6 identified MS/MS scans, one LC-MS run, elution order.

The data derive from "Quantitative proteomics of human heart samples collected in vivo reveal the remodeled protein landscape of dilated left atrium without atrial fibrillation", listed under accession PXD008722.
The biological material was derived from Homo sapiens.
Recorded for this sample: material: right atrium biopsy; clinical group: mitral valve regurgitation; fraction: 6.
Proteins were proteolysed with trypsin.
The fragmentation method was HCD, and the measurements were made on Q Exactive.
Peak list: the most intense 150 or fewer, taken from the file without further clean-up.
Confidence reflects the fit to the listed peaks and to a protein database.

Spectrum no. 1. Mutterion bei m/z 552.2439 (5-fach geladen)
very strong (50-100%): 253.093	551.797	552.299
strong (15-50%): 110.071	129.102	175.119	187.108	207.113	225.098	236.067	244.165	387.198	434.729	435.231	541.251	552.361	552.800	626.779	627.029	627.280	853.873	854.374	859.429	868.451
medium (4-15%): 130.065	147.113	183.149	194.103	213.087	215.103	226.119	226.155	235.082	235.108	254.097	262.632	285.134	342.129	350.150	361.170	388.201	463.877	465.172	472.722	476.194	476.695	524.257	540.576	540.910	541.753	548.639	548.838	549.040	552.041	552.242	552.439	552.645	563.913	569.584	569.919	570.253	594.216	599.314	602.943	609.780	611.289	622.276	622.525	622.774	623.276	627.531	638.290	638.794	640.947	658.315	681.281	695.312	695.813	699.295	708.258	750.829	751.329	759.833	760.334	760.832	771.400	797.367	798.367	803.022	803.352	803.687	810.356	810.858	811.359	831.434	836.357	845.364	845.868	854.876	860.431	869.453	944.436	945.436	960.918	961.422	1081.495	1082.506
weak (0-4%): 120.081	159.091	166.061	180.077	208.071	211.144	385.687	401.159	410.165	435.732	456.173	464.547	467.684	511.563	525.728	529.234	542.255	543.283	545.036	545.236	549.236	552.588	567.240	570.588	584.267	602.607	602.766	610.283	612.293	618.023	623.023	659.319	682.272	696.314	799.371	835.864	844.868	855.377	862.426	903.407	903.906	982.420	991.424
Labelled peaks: 175.119 = y1 +R | 387.198 = y3 +PD | 194.103 = y3++ | 524.257 = y4 +H | 262.632 = y4++ | 611.289 = y5 +S | 797.367 = y6 +W | 944.436 = y7 +F | 472.722 = y7++ | 1081.495 = y8 +H | 541.251 = y8++ | 361.170 = y8+++ | 609.780 = y9++ +H | 638.290 = y10++ +G | 695.312 = y11++ +N | 463.877 = y11+++ | 759.833 = y12++ +E | 810.356 = y13++ +T | 540.576 = y13+++ | 853.873 = y14++ +S | 569.584 = y14+++ | 903.407 = y15++ +V | 602.607 = y15+++ | 960.918 = y16++ +D | 640.947 = y16+++ | 803.022 = y20+++ | 253.093 = b2 +DH | 465.172 = b4 +PD | 594.216 = b5 +E | 708.258 = b6 +N | 836.357 = b7 +K | 476.194 = b8++ +D | 525.728 = b9++ +V | 750.829 = y12-H2O++ | 844.868 = y14-H2O++ | 845.364 = y14-NH3++ | 235.082 = b2-H2O | 410.165 = b7-NH3++ | 467.684 = b8-NH3++ | 225.098 = a2 | 548.639 = prec-NH3^5 | 552.041 = prec^5 | 187.108 = internal VS | 213.087 = internal PD | 215.103 = internal DV | 285.134 = internal HF | 342.129 = internal PDE | 456.173 = internal PDEN | 584.267 = internal PDENK | 699.295 = internal PDENKD | 110.071 = imm. H | 120.081 = imm. F | 159.091 = imm. W | 254.097 = b2 iso1 | 388.201 = y3 iso1 | 476.695 = b8++ iso1 | 540.910 = y13+++ iso1 | 541.753 = y8++ iso1 | 542.255 = y8++ iso2 | 548.838 = prec-NH3^5 iso1 | 549.040 = prec-NH3^5 iso2 | 549.236 = prec-NH3^5 iso3 | 552.242 = prec^5 iso1 | 552.439 = prec^5 iso2 | 552.645 = prec^5 iso3 | 569.919 = y14+++ iso1 | 570.253 = y14+++ iso2 | 570.588 = y14+++ iso3 | 602.943 = y15+++ iso1 | 610.283 = y9++ iso1 | 612.293 = y5 iso1 | 638.794 = y10++ iso1 | 695.813 = y11++ iso1 | 696.314 = y11++ iso2 | 751.329 = y12-H2O++ iso1 | 760.334 = y12++ iso1 | 760.832 = y12++ iso2 | 798.367 = y6 iso1 | 799.371 = y6 iso2 | 803.352 = y20+++ iso1 | 803.687 = y20+++ iso2 | 810.858 = y13++ iso1 | 811.359 = y13++ iso2 | 845.868 = y14-NH3++ iso1 | 854.374 = y14++ iso1 | 854.876 = y14++ iso2 | 855.377 = y14++ iso3 | 903.906 = y15++ iso1 | 945.436 = y7 iso1 | 961.422 = y16++ iso1 | 1082.506 = y8 iso1
Candidates, best first:
  DHPDENKDVSTENGHHFWSHPDR via the M+1 peak [99%]
Stretches of unproven order: D1-H2, P21-D22

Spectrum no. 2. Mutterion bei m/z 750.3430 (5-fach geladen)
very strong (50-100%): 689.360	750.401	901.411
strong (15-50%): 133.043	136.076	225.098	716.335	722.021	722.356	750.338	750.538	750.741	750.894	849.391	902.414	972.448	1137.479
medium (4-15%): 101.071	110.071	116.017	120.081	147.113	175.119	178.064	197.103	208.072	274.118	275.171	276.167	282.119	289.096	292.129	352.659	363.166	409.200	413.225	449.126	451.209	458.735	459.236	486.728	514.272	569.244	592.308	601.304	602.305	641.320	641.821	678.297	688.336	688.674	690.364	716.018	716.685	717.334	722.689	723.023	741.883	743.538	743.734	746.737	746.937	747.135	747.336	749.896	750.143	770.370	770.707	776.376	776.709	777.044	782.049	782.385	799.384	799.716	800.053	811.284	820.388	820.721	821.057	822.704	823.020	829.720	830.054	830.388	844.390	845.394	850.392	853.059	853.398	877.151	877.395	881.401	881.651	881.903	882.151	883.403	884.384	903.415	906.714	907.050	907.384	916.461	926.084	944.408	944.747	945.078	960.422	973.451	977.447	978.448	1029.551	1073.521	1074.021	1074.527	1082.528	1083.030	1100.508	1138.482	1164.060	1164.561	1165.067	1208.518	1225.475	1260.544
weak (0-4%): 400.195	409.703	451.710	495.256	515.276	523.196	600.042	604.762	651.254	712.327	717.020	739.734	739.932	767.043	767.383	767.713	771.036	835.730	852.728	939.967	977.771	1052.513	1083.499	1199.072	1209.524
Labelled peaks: 175.119 = y1 +R | 276.167 = y2 +T | 413.225 = y3 +H | 514.272 = y4 +T | 601.304 = y5 +S | 716.335 = y6 +D | 844.390 = y7 +Q | 901.411 = y8 +G | 451.209 = y8++ | 972.448 = y9 +A | 486.728 = y9++ | 1100.508 = y10 +Q | 1260.544 = y11 +C(+57.02) | 906.714 = y23+++ | 944.408 = y24+++ +I | 225.098 = b2 +SH | 282.119 = b3 +G | 352.659 = b7++ | 409.200 = b8++ +L | 916.461 = b9 +V | 458.735 = b9++ | 1029.551 = b10 +I | 641.320 = b12++ +HD | 688.336 = b19+++ | 1082.528 = b20++ +T | 722.021 = b20+++ | 1164.060 = b21++ +Y | 776.376 = b21+++ | 829.720 = b22+++ +C(+57.02) | 883.403 = y8-H2O | 884.384 = y8-NH3 | 799.384 = b8-H2O | 400.195 = b8-H2O++ | 1073.521 = b20-H2O++ | 197.103 = a2 | 746.737 = prec-NH3^5 | 750.143 = prec^5 | 289.096 = internal C(+57.02)Q | 449.126 = internal C(+57.02)C(+57.02)Q | 101.071 = imm. Q | 110.071 = imm. H | 133.043 = imm. C(cam) | 136.076 = imm. Y | 409.703 = b8++ iso1 | 451.710 = y8++ iso1 | 459.236 = b9++ iso1 | 515.276 = y4 iso1 | 602.305 = y5 iso1 | 641.821 = b12++ iso1 | 688.674 = b19+++ iso1 | 717.334 = y6 iso1 | 722.356 = b20+++ iso1 | 722.689 = b20+++ iso2 | 723.023 = b20+++ iso3 | 746.937 = prec-NH3^5 iso1 | 747.135 = prec-NH3^5 iso2 | 747.336 = prec-NH3^5 iso3 | 750.338 = prec^5 iso1 | 750.538 = prec^5 iso2 | 750.741 = prec^5 iso3 | 776.709 = b21+++ iso1 | 777.044 = b21+++ iso2 | 830.054 = b22+++ iso1 | 830.388 = b22+++ iso2 | 845.394 = y7 iso1 | 902.414 = y8 iso1 | 903.415 = y8 iso2 | 907.050 = y23+++ iso1 | 907.384 = y23+++ iso2 | 944.747 = y24+++ iso1 | 945.078 = y24+++ iso2 | 973.451 = y9 iso1 | 1074.021 = b20-H2O++ iso1 | 1074.527 = b20-H2O++ iso2 | 1083.030 = b20++ iso1 | 1164.561 = b21++ iso1 | 1165.067 = b21++ iso2
Candidates, best first:
  SHGPTHSLVIHDVRPEDQGTYC(+57.02)C(+57.02)QAGQDSTHTR via the M+1 peak [99%]
Stretches of unproven order: S1-H2, P4-S7, H11-D12, V13-G19

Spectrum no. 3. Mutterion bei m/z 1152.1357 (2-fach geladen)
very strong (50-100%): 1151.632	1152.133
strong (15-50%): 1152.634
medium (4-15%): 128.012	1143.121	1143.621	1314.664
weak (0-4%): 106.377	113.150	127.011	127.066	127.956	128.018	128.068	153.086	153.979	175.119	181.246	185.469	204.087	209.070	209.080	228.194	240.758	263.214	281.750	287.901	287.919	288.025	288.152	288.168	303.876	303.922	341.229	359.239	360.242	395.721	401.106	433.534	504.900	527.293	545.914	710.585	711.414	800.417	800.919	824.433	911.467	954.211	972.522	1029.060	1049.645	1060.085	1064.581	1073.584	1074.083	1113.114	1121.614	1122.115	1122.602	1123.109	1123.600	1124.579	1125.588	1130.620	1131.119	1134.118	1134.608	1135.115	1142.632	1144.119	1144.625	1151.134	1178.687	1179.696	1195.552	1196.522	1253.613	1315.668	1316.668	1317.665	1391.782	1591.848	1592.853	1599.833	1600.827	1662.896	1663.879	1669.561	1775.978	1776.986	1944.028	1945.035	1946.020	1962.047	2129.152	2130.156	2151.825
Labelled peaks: 175.119 = y1 +R | 359.239 = y3 +LA | 824.433 = y7 | 911.467 = y8 +S | 1124.579 = y10 +NV | 1253.613 = y11 +E | 1591.848 = y14 +PLK | 1662.896 = y15 +A | 1775.978 = y16 +I | 1962.047 = y18 +GE | 341.229 = b3 +ALR | 527.293 = b5 +GE | 711.414 = b7 +IA | 1049.645 = b10 +PLK | 1178.687 = b11 +E | 1944.028 = b18 | 972.522 = b18++ | 1029.060 = b19++ +L | 1064.581 = b20++ +A | 1142.632 = prec-H2O++ | 1143.121 = prec-NH3++ | 1151.632 = prec++ | 360.242 = y3 iso1 | 1125.588 = y10 iso1 | 1143.621 = prec-NH3++ iso1 | 1144.119 = prec-NH3++ iso2 | 1144.625 = prec-NH3++ iso3 | 1152.133 = prec++ iso1 | 1152.634 = prec++ iso2 | 1179.696 = b11 iso1 | 1592.853 = y14 iso1 | 1776.986 = y16 iso1 | 1945.035 = b18 iso1
Candidates, best first:
  ALRGEIAPLKENVSHVNDLAR via the M+1 peak [99%]
Stretches of unproven order: A1-R3, G4-E5, P8-K10, N12-V13, H15-D18

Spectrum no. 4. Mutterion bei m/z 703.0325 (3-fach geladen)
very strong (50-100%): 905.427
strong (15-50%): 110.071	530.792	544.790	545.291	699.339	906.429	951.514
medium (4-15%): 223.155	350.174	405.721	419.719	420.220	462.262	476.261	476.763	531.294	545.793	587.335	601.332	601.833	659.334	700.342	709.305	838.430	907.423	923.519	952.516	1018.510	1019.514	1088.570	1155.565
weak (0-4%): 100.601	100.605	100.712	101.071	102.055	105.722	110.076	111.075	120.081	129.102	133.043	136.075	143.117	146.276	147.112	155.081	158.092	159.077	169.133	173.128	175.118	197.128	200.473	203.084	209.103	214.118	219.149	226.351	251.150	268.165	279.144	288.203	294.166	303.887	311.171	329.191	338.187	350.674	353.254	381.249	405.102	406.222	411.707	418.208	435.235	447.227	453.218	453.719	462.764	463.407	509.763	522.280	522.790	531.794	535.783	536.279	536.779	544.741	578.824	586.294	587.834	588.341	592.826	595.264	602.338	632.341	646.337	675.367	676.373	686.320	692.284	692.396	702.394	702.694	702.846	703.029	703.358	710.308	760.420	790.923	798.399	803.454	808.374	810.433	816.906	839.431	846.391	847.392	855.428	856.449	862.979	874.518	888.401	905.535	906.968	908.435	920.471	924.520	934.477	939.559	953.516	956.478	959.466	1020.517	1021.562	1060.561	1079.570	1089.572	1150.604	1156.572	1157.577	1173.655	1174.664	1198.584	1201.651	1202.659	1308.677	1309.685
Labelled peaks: 175.118 = y1 +R | 435.235 = y3 +PY | 595.264 = y4 +C(+57.02) | 709.305 = y5 +N | 808.374 = y6 +V | 905.427 = y7 +P | 453.218 = y7++ | 1018.510 = y8 +I | 509.763 = y8++ | 1155.565 = y9 +H | 906.968 = y15++ | 294.166 = b2 +HR | 675.367 = b6 | 838.430 = b7 +Y | 419.719 = b7++ | 951.514 = b8 +L | 476.261 = b8++ | 1088.570 = b9 +H | 544.790 = b9++ | 1201.651 = b10 +I | 601.332 = b10++ | 158.092 = y1-NH3 | 418.208 = y3-NH3 | 692.284 = y5-NH3 | 888.401 = y7-NH3 | 535.783 = b9-H2O++ | 536.279 = b9-NH3++ | 810.433 = a7 | 923.519 = a8 | 1173.655 = a10 | 702.694 = prec+++ | 155.081 = internal GP | 169.133 = internal PV-CO | 197.128 = internal PV | 214.118 = internal VN | 223.155 = internal LH-CO | 251.150 = internal LH | 268.165 = internal LGP | 311.171 = internal PVN | 110.071 = imm. H | 133.043 = imm. C(cam) | 136.075 = imm. Y | 111.075 = imm. H iso1 | 420.220 = b7++ iso1 | 453.719 = y7++ iso1 | 476.763 = b8++ iso1 | 536.779 = b9-NH3++ iso1 | 545.291 = b9++ iso1 | 545.793 = b9++ iso2 | 601.833 = b10++ iso1 | 602.338 = b10++ iso2 | 676.373 = b6 iso1 | 703.029 = prec+++ iso1 | 703.358 = prec+++ iso2 | 710.308 = y5 iso1 | 839.431 = b7 iso1 | 906.429 = y7 iso1 | 924.520 = a8 iso1 | 952.516 = b8 iso1 | 953.516 = b8 iso2 | 1019.514 = y8 iso1 | 1020.517 = y8 iso2 | 1089.572 = b9 iso1 | 1156.572 = y9 iso1 | 1157.577 = y9 iso2 | 1174.664 = a10 iso1 | 1202.659 = b10 iso1
Candidates, best first:
  HRLGPNYLHIPVNC(+57.02)PYR via the M+1 peak [98%]
Stretches of unproven order: H1-R2, L3-N6, P15-Y16

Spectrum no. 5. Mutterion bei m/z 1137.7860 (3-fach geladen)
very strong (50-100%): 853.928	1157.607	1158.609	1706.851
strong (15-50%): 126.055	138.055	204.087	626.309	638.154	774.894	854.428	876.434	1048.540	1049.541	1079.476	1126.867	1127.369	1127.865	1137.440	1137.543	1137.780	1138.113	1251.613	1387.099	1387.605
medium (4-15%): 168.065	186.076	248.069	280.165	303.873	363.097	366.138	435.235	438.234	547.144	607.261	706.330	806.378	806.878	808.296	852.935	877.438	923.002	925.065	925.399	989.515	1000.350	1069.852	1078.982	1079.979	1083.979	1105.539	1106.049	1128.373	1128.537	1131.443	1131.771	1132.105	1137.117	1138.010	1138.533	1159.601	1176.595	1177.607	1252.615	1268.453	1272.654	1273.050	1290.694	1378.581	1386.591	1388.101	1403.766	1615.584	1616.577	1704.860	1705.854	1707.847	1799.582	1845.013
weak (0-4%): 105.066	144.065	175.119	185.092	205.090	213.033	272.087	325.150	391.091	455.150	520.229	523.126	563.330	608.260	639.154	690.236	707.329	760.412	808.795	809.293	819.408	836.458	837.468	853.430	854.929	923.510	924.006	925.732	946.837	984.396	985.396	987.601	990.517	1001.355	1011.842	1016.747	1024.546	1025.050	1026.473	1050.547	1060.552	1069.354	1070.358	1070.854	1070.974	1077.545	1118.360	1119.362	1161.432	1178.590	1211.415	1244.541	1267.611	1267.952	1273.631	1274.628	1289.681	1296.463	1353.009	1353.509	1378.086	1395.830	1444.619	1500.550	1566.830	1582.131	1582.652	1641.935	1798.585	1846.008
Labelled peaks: 175.119 = y1 +R | 520.229 = y4 +GQC(+57.02) | 607.261 = y5 +S | 706.330 = y6 +V | 819.408 = y7 +L | 876.434 = y8 +G | 989.515 = y9 +L | 1060.552 = y10 +A | 1157.607 = y11 +P | 806.378 = y15++ | 1078.982 = y20++ | 1386.591 = y26++ | 248.069 = b2 +SC(+57.02) | 363.097 = b3 +D | 523.126 = b4 +C(+57.02) | 638.154 = b5 +D | 1798.585 = b16 | 1011.842 = b18++ +SH | 1069.354 = b19++ +D | 1126.867 = b20++ +D | 1378.086 = y26-NH3++ | 1118.360 = b20-NH3++ | 1131.443 = prec-NH3+++ | 1137.117 = prec+++ | 391.091 = internal DC(+57.02)D | 455.150 = internal DSHD | 608.260 = y5 iso1 | 639.154 = b5 iso1 | 707.329 = y6 iso1 | 806.878 = y15++ iso1 | 877.438 = y8 iso1 | 990.517 = y9 iso1 | 1069.852 = b19++ iso1 | 1070.358 = b19++ iso2 | 1070.854 = b19++ iso3 | 1079.476 = y20++ iso1 | 1079.979 = y20++ iso2 | 1127.369 = b20++ iso1 | 1127.865 = b20++ iso2 | 1128.373 = b20++ iso3 | 1131.771 = prec-NH3+++ iso1 | 1132.105 = prec-NH3+++ iso2 | 1158.609 = y11 iso1 | 1378.581 = y26-NH3++ iso1 | 1387.099 = y26++ iso1 | 1387.605 = y26++ iso2 | 1388.101 = y26++ iso3 | 1799.582 = b16 iso1
Candidates, best first:
  SC(+57.02)DC(+57.02)DPMGSQDGGRC(+57.02)DSHDDPALGLVSGQC(+57.02)R via the M+2 peak [95%]
Stretches of unproven order: S1-C2, P6-D11, G12-D16, S17-H18, G28-C30

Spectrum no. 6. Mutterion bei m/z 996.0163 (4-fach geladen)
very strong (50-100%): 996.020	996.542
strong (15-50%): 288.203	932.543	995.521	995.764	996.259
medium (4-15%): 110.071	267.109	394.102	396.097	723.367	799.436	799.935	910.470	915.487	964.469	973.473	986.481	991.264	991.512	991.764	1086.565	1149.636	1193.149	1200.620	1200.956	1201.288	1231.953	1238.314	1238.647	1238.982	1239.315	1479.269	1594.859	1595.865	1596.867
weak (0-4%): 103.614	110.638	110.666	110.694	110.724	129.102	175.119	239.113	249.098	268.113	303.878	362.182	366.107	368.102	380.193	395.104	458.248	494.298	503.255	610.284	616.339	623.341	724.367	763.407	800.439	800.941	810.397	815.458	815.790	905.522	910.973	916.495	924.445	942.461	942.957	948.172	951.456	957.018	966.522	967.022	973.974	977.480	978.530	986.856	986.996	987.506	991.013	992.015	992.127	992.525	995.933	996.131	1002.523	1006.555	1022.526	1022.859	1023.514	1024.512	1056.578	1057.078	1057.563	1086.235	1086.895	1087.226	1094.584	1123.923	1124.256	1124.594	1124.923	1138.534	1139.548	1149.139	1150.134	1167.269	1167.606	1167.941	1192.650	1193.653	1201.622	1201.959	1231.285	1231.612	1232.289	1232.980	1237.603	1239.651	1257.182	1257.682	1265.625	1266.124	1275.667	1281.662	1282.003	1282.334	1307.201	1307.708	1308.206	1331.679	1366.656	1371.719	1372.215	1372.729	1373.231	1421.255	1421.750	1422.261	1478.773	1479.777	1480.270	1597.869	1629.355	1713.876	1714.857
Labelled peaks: 175.119 = y1 +R | 288.203 = y2 +I | 915.487 = y9 | 458.248 = y9++ | 1002.523 = y10 +S | 1056.578 = y22++ | 1149.139 = y24++ +GK | 1192.650 = y25++ +S | 1307.201 = y27++ +TQ | 1371.719 = y28++ +E | 1421.255 = y29++ +V | 1478.773 = y30++ +D | 1086.235 = y33+++ +SNV | 1123.923 = y34+++ +I | 1200.620 = y36+++ +TE | 1238.314 = y37+++ +L | 267.109 = b2 +HE | 380.193 = b3 +L | 610.284 = b5 +TE | 723.367 = b6 +I | 362.182 = b6++ | 810.397 = b7 +S | 924.445 = b8 +N | 1023.514 = b9 +V | 1138.534 = b10 +D | 1237.603 = b11 +V | 1366.656 = b12 +E | 1231.285 = b37+++ | 249.098 = b2-H2O | 503.255 = b9-H2O++ | 239.113 = a2 | 991.013 = prec-H2O++++ | 991.264 = prec-NH3++++ | 995.521 = prec++++ | 110.071 = imm. H | 268.113 = b2 iso1 | 724.367 = b6 iso1 | 916.495 = y9 iso1 | 991.512 = prec-NH3++++ iso1 | 991.764 = prec-NH3++++ iso2 | 992.015 = prec-NH3++++ iso3 | 995.764 = prec++++ iso1 | 996.020 = prec++++ iso2 | 1024.512 = b9 iso1 | 1057.078 = y22++ iso1 | 1086.565 = y33+++ iso1 | 1086.895 = y33+++ iso2 | 1087.226 = y33+++ iso3 | 1124.256 = y34+++ iso1 | 1124.594 = y34+++ iso2 | 1124.923 = y34+++ iso3 | 1139.548 = b10 iso1 | 1149.636 = y24++ iso1 | 1150.134 = y24++ iso2 | 1193.149 = y25++ iso1 | 1193.653 = y25++ iso2 | 1200.956 = y36+++ iso1 | 1201.288 = y36+++ iso2 | 1201.622 = y36+++ iso3 | 1231.612 = b37+++ iso1 | 1231.953 = b37+++ iso2 | 1232.289 = b37+++ iso3 | 1238.647 = y37+++ iso1 | 1238.982 = y37+++ iso2 | 1239.315 = y37+++ iso3 | 1307.708 = y27++ iso1 | 1308.206 = y27++ iso2 | 1372.215 = y28++ iso1 | 1372.729 = y28++ iso2 | 1373.231 = y28++ iso3 | 1421.750 = y29++ iso1 | 1422.261 = y29++ iso2 | 1479.269 = y30++ iso1 | 1479.777 = y30++ iso2 | 1480.270 = y30++ iso3
Candidates, best first:
  HELTEISNVDVETQSGKTVIRLPSGSGAASPTGSAVDIR via the M+2 peak [99%]
Stretches of unproven order: H1-E2, T4-E5, T13-Q14, G16-K17, T18-A29, P31-D37